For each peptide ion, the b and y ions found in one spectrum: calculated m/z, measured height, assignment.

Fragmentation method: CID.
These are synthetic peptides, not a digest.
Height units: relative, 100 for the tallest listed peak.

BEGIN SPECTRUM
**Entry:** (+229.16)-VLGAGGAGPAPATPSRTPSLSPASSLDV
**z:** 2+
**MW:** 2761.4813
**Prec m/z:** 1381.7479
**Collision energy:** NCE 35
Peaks
442.32 5 "b2"
499.34 7 "b3"
570.38 8 "b4"
627.40 7 "b5"
684.42 12 "b6"
688.35 5 "y7"
755.46 19 "b7"
775.38 2 "y8"
795.45 1 "b16(2+)"
812.48 17 "b8"
845.98 1 "b17(2+)"
909.54 3 "b9"
938.02 4 "b19(2+)"
980.57 28 "b10"
994.56 7 "b20(2+)"
1038.08 14 "b21(2+)"
1072.55 4 "y11"
1077.63 2 "b11"
1086.60 1 "b22(2+)"
1122.12 12 "b23(2+)"
1148.66 11 "b12"
1165.64 10 "b24(2+)"
1173.60 2 "y12"
1209.15 5 "b25(2+)"
1249.71 15 "b13"
1265.69 12 "b26(2+)"
1323.21 100 "b27(2+)"
1329.70 3 "y13"
1416.73 1 "y14"
1433.80 2 "b15"
1513.79 24 "y15"
1589.90 4 "b16"
1614.83 8 "y16"
1685.87 2 "y17"
1690.94 7 "b17"
1782.92 24 "y18"
1853.96 2 "y19"
1875.03 2 "b19"
1951.01 8 "y20"
1988.11 6 "b20"
END SPECTRUM

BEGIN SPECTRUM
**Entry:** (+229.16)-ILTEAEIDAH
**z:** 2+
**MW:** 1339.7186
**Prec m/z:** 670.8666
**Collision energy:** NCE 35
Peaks
227.11 22 "y2"
342.14 14 "y3"
343.25 13 "b1"
455.22 13 "y4"
456.34 13 "b2"
557.39 8 "b3"
584.27 3 "y5"
655.30 10 "y6"
686.43 26 "b4"
757.47 21 "b5"
784.35 2 "y7"
885.39 6 "y8"
886.51 67 "b6"
998.48 10 "y9"
999.59 36 "b7"
1114.62 88 "b8"
1185.66 100 "b9"
END SPECTRUM

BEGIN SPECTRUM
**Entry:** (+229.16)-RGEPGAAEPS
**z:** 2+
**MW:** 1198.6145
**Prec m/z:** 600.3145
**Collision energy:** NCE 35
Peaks
203.10 11 "y2"
363.71 1 "b5(2+)"
386.27 1 "b1"
399.23 4 "b6(2+)"
434.75 13 "b7(2+)"
443.29 2 "b2"
499.27 100 "b8(2+)"
547.79 13 "b9(2+)"
572.34 14 "b3"
628.29 8 "y7"
726.41 1 "b5"
797.45 4 "b6"
868.48 8 "b7"
997.53 36 "b8"
END SPECTRUM

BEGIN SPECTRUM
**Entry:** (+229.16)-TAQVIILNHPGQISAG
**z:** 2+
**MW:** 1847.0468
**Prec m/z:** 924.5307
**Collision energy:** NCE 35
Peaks
331.22 3 "b1"
402.26 6 "b2"
530.31 17 "b3"
532.27 2 "y6"
610.34 17 "y12(2+)"
629.38 91 "b4"
658.90 3 "b10(2+)"
687.41 13 "b11(2+)"
723.91 3 "y14(2+)"
742.47 53 "b5"
751.44 98 "b12(2+)"
759.43 1 "y15(2+)"
766.38 10 "y8"
807.98 90 "b13(2+)"
851.50 31 "b14(2+)"
855.55 49 "b6"
880.43 16 "y9"
887.01 44 "b15(2+)"
968.63 40 "b7"
993.51 15 "y10"
1082.68 52 "b8"
1106.60 14 "y11"
1219.74 100 "b9"
1318.75 6 "y13"
1373.81 1 "b11"
1446.81 4 "y14"
1517.84 4 "y15"
END SPECTRUM